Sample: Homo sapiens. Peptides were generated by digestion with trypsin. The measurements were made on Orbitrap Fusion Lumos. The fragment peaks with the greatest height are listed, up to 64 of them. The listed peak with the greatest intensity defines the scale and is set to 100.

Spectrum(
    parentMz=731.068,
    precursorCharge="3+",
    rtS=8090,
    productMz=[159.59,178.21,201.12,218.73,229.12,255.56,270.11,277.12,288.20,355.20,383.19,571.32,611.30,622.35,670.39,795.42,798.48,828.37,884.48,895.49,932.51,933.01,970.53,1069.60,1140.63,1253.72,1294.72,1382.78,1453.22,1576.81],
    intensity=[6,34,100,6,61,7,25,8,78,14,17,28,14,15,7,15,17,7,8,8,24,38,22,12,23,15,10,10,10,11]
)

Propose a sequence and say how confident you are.
DIVPGDIVEIAVGDKVPADIR 0.99

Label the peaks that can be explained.
a2 at 201.12, b2 at 229.12, int. PGD at 270.11, y2 at 288.20, int. PGDI at 383.19, y5 at 571.32, int. PGDIVE at 611.30, y6 at 670.39, y7 at 798.48, y8-H2O at 895.49, y18^2 at 932.51, y18^2+i at 933.01, y9 at 970.53, y10 at 1069.60, y11 at 1140.63, y12 at 1253.72

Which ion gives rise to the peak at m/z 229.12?
The signal at m/z 229.12 corresponds to b2, namely the first 2 residues (DI), charge 1+.

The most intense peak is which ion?
m/z 201.12: a2, the first 2 residues (DI), charge 1+, minus CO.